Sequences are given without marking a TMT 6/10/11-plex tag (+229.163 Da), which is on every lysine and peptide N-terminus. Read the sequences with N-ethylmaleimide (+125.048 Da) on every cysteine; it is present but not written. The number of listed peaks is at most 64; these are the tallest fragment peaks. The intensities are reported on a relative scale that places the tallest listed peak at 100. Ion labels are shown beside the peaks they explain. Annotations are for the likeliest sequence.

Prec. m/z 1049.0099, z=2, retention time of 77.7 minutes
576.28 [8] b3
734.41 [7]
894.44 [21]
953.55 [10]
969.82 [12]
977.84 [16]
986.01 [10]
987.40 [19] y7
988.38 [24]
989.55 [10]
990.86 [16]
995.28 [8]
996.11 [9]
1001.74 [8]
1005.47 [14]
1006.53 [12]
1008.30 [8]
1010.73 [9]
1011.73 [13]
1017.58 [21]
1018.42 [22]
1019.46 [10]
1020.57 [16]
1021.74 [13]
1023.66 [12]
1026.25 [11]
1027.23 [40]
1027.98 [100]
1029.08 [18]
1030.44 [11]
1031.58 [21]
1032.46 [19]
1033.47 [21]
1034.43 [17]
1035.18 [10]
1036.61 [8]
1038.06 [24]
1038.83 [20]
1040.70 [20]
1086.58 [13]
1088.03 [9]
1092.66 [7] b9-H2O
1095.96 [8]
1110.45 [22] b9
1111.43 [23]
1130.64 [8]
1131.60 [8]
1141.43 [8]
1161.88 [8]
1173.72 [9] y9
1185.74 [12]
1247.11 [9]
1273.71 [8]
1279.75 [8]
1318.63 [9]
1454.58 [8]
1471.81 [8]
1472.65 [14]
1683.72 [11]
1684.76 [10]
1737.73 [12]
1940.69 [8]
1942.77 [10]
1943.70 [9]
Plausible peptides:
1. MTNGFSGADLTEICQR | 90%
Modifications: only the fixed ones
Calculated mass: 2095.9870 Da
Matched intensity: 7%
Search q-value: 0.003
Source protein: Transitional endoplasmic reticulum ATPase (Vcp, Q01853)
Taxon: Mus musculus
Order taken from the database: M1-N3, G4-G7, A8-D9, L10-R16

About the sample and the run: Sample species: Mus musculus. The peptides result from digestion with trypsin. The instrument was LTQ Orbitrap Velos, and the fragmentation method was CID. MS2 resolution: low (0.5 m/z tolerance).